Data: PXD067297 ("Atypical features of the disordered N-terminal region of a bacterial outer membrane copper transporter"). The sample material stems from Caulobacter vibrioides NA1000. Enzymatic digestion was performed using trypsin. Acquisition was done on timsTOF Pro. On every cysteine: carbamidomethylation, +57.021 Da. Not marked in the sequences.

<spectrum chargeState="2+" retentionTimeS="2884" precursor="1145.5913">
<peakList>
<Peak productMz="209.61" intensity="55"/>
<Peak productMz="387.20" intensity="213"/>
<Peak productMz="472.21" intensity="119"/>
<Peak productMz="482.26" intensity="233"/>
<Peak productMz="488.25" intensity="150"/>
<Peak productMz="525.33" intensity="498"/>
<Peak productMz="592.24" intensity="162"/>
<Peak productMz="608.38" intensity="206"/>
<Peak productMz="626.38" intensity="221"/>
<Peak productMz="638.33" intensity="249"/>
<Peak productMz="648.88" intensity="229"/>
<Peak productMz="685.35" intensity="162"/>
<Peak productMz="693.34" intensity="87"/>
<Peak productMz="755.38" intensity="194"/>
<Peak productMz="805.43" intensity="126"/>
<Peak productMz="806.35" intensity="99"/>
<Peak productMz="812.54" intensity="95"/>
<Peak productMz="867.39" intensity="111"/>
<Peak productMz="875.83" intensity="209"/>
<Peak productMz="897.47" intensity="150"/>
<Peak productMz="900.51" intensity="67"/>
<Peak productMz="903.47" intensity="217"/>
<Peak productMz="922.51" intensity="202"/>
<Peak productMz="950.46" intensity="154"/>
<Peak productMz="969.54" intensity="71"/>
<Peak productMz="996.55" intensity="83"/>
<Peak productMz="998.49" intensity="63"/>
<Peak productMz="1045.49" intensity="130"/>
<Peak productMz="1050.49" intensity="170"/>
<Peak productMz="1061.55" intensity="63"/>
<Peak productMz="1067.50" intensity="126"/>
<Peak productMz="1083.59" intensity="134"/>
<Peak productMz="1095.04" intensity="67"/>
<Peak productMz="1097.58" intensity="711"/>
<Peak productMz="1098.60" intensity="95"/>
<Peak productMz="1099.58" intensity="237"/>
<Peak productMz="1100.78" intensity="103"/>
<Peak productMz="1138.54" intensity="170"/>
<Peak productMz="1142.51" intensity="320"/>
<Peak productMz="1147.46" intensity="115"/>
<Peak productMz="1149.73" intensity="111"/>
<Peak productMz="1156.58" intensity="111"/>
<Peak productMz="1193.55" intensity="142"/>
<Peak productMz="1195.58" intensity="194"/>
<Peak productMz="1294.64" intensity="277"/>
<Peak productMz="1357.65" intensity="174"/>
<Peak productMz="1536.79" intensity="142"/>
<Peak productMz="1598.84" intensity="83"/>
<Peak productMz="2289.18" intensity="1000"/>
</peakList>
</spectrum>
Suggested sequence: AVGVVVDDAAVTPGYAIGFTPDR
Match probability: 90%
Formula: C103H160N26O33
Calculated mass: 2289.1641 Da
Mass error: +1.7 ppm
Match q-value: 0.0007
Taxon: Caulobacter vibrioides
Order not shown by the fragments: A1-V6, D7-A10, P13-A16, G18-F19, P21-R23
Marked peaks:
- 387.20: y(3)
- 488.25: y(4)
- 525.33: b(6)
- 805.43: y(7)
- 897.47: b(10)
- 996.55: b(11)
- 1097.58: b(12)
- 1294.64: y(12)
- 1598.84: b(17)